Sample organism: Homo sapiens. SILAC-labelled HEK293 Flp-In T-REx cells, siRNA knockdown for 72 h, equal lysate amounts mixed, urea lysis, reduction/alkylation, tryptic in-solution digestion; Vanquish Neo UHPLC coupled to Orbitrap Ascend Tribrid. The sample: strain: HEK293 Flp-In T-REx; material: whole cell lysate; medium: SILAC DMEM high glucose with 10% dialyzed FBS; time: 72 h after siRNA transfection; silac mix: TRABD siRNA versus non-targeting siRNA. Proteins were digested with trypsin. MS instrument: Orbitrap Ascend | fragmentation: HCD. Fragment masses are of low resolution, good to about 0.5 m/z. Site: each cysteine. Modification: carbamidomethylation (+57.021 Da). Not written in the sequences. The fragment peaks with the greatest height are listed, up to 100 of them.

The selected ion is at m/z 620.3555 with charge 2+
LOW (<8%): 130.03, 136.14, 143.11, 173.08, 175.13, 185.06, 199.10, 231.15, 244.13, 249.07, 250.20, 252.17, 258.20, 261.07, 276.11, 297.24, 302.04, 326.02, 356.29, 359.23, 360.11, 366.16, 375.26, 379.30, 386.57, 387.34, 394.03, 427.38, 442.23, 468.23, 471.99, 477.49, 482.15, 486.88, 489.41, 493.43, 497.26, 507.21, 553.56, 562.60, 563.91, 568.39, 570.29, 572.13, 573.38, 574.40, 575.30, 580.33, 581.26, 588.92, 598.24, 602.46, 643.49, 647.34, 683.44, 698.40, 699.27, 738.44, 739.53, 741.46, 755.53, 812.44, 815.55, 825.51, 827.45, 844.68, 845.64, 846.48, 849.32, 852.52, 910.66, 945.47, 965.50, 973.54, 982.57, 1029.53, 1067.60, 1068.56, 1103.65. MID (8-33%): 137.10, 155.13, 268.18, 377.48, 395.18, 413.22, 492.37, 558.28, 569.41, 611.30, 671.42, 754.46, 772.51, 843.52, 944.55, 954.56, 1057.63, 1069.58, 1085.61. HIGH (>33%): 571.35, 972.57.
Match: R[Label:13C(6)15N(4)]LDYITAEIK[Label:13C(6)15N(2)]
How sure: very high
PTMs: a heavy SILAC label on R1 and a heavy SILAC label on K10 | Molecular formula: C43[13C]12H92N8[15N]6O17 | Monoisotopic mass: 1238.6990 Da | Precursor mass error: -2.0 ppm | Intensity explained: 55% | Backbone bonds with an ion: 7 of 9 | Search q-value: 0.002 | Protein: Prefoldin subunit 6 (PFDN6, O15212) | Taxon: Homo sapiens | Precursor neutral mass: 1238.696 Da | Residues whose order the peaks leave open: R1-D3
Peaks accounted for: 136.14 = imm(Y), 137.10 = y1-H2O, 155.13 = y1, 250.20 = y2-H2O, 252.17 = a2, 268.18 = y2, 379.30 = y3-H2O, 395.18 = b3, 468.23 = y4, 558.28 = b4, 569.41 = y5, 570.29 = y5+i, 611.30 = precursor-H2O(2+), 671.42 = b5, 754.46 = b6-H2O, 755.53 = b6-H2O+i, 772.51 = b6, 825.51 = b7-H2O, 843.52 = b7, 844.68 = b7+i, 944.55 = a8, 954.56 = b8-H2O, 972.57 = b8, 973.54 = b8+i, 1057.63 = a9, 1067.60 = b9-H2O, 1068.56 = b9-NH3, 1085.61 = b9